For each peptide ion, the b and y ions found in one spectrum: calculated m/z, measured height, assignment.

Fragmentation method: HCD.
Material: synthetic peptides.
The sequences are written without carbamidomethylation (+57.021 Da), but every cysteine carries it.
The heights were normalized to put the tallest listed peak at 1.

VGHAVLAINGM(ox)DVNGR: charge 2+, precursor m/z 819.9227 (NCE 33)
	175.119 = 0.09 [y1]
	232.140 = 0.04 [y2]
	294.156 = 0.83 [b3]
	346.183 = 0.08 [y3]
	365.193 = 1.00 [b4]
	445.252 = 0.24 [y4]
	464.262 = 0.66 [b5]
	560.279 = 0.04 [y5]
	577.346 = 0.27 [b6]
	648.383 = 0.26 [b7]
	707.314 = 0.03 [y6]
	741.878 = 0.08 [y14 2+]
	761.467 = 0.08 [b8]
	764.336 = 0.10 [y7]
	878.378 = 0.22 [y8]
	991.463 = 0.25 [y9]
	1062.500 = 0.40 [y10]
	1175.584 = 0.55 [y11]
	1274.652 = 0.27 [y12]
	1345.689 = 0.23 [y13]

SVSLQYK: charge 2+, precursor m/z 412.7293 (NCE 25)
	147.113 = 0.03 [y1]
	187.108 = 0.23 [b2]
	310.176 = 0.09 [y2]
	369.213 = 0.02 [y6 2+]
	438.235 = 0.05 [y3]
	551.319 = 0.05 [y4]
	638.351 = 1.00 [y5]
	737.419 = 0.02 [y6]

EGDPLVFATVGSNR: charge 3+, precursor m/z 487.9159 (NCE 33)
	175.119 = 0.45 [y1]
	187.071 = 0.04 [b2]
	266.646 = 0.04 [y5 2+]
	289.162 = 0.02 [y2]
	302.098 = 0.03 [b3]
	376.194 = 0.12 [y3]
	433.215 = 1.00 [y4]
	512.235 = 0.09 [b5]
	532.284 = 0.30 [y5]
	611.304 = 0.21 [b6]
	633.331 = 0.41 [y6]
	704.369 = 0.22 [y7]
	758.372 = 0.06 [b7]
	851.437 = 0.12 [y8]

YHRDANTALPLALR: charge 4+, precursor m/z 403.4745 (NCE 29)
	175.119 = 0.34 [y1]
	285.192 = 0.49 [y5 2+]
	288.203 = 0.17 [y2]
	301.130 = 0.05 [b2]
	322.151 = 0.03 [b5 2+]
	359.240 = 1.00 [y3]
	379.172 = 0.26 [b6 2+]
	429.696 = 0.79 [b7 2+]
	465.215 = 0.86 [b8 2+]
	472.324 = 0.64 [y4]
	521.757 = 0.23 [b9 2+]
	569.377 = 0.91 [y5]
	570.283 = 0.02 [b10 2+]
	643.295 = 0.03 [b5]
	682.461 = 0.02 [y6]
	757.338 = 0.11 [b6]
	858.385 = 0.06 [b7]
	929.422 = 0.24 [b8]
	1042.506 = 0.03 [b9]

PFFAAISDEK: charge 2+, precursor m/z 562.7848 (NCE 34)
	147.113 = 0.23 [y1]
	245.128 = 0.75 [b2]
	276.155 = 0.30 [y2]
	391.182 = 0.10 [y3]
	392.197 = 0.26 [b3]
	463.234 = 0.14 [b4]
	478.214 = 0.53 [y4]
	534.271 = 0.17 [b5]
	591.298 = 0.31 [y5]
	647.355 = 0.02 [b6]
	662.336 = 0.40 [y6]
	733.373 = 0.56 [y7]
	734.387 = 0.17 [b7]
	880.441 = 1.00 [y8]
	1027.510 = 0.62 [y9]